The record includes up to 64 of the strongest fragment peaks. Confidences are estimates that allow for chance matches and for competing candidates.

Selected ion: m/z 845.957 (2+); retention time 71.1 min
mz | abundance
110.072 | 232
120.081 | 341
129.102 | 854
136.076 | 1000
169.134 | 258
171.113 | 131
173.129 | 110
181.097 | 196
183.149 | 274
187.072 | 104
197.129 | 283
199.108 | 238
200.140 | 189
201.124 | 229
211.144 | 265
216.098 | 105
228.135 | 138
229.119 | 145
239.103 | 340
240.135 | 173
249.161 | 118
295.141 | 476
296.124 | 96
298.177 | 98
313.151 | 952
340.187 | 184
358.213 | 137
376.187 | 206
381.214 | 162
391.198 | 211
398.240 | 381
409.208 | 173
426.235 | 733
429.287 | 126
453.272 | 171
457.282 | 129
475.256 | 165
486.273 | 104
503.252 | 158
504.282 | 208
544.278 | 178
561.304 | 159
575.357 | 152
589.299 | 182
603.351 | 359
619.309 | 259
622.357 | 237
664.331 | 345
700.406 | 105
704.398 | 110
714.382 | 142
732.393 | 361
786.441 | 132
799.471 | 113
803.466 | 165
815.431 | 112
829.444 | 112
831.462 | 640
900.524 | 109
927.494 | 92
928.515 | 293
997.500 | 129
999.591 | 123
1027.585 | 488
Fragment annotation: 120.081 imm(F), 136.076 imm(Y), 201.124 a2, 229.119 b2, 239.103 y2, 295.141 int PTN-18, 298.177 int VPT, 313.151 int PTN, 340.187 b3-17, 376.187 int FDL, 391.198 int KFD, 426.235 int PTNL, 475.256 int FDLV, 486.273 b4-18, 504.282 b4, 589.299 int PTNLY, 619.309 b5, 622.357 int PVPTNL, 664.331 y6, 704.398 a6, 714.382 b6-18, 732.393 b6, 803.466 a7, 831.462 b7, 900.524 a8, 928.515 b8, 999.591 a9, 1027.585 b9
Peptide call: VEKFDLVPVPTNLYG 0.99
Mods: none
Molecular formula: C80H123N17O23
Calculated mass: 1689.8978 Da
Matched intensity: 56%
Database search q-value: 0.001
Protein: Gelsolin (GSN, P06396)
Protein positions: 73-87
Precursor neutral mass: 1689.899 Da

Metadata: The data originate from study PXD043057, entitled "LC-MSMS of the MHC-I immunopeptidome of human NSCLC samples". Sample species: Homo sapiens. The peptides were analyzed without enzymatic digestion. Acquisition was done on orbitrap.